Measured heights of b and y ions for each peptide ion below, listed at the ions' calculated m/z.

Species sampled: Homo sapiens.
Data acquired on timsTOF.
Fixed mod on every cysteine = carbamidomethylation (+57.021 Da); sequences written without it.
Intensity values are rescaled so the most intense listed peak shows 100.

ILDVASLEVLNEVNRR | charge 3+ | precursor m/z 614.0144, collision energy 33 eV
	342.202	100.0 [b3]
	564.810	46.1 [y9++]
	700.386	45.3 [y12++]
	749.920	65.8 [y13++]
	807.434	80.3 [y14++]
	863.976	61.5 [y15++]

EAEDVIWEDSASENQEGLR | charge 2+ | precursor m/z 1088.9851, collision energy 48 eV
	345.224	92.2 [y3]
	445.157	29.1 [b4]
	474.267	78.7 [y4]
	544.225	77.7 [b5]
	602.326	50.5 [y5]
	657.309	100.0 [b6]
	716.369	40.8 [y6]
	843.388	39.8 [b7]
	845.411	41.7 [y7]
	932.443	68.9 [y8]
	972.431	22.3 [b8]
	1003.480	75.7 [y9]
	1087.458	31.1 [b9]
	1090.512	25.2 [y10]
	1205.539	77.7 [y11]
	1334.582	36.9 [y12]
	1520.661	23.3 [y13]
	1633.745	28.1 [y14]

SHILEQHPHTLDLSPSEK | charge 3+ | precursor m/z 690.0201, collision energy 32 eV
	225.098	22.2 [b2]
	338.182	21.4 [b3]
	451.266	20.6 [b4]
	460.240	27.8 [y4]
	540.273	100.0 [b9++]
	547.272	31.9 [y5]
	580.309	43.6 [b5]
	590.797	33.1 [b10++]
	612.317	36.3 [y11++]
	660.356	8.5 [y6]
	704.852	42.3 [b12++]
	708.367	28.6 [b6]
	775.383	37.1 [y7]
	809.397	23.0 [y14++]
	845.426	39.1 [b7]
	865.939	49.6 [y15++]
	888.467	17.7 [y8]
	922.481	31.4 [y16++]
	989.515	37.5 [y9]
	1223.627	4.0 [y11]

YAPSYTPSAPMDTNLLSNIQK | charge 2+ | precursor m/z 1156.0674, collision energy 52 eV
	332.160	54.1 [b3]
	419.193	78.8 [b4]
	582.256	49.4 [b5]
	589.330	100.0 [y5]
	683.304	62.4 [b6]
	702.414	64.7 [y6]
	867.388	54.1 [b8]
	938.425	69.4 [b9]
	1035.478	75.3 [b10]
	1166.519	80.0 [b11]
	1373.709	10.6 [y12]
	1628.831	40.0 [y15]

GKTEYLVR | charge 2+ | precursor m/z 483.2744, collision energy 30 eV
	387.271	44.2 [y3]
	416.214	56.6 [b4]
	550.335	79.8 [y4]
	579.277	48.8 [b5]
	679.377	100.0 [y5]
	780.425	35.7 [y6]

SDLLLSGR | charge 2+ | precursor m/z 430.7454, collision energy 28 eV
	316.150	23.3 [b3]
	319.172	20.1 [y3]
	432.257	98.0 [y4]
	545.341	100.0 [y5]
	658.425	28.4 [y6]
	773.452	18.7 [y7]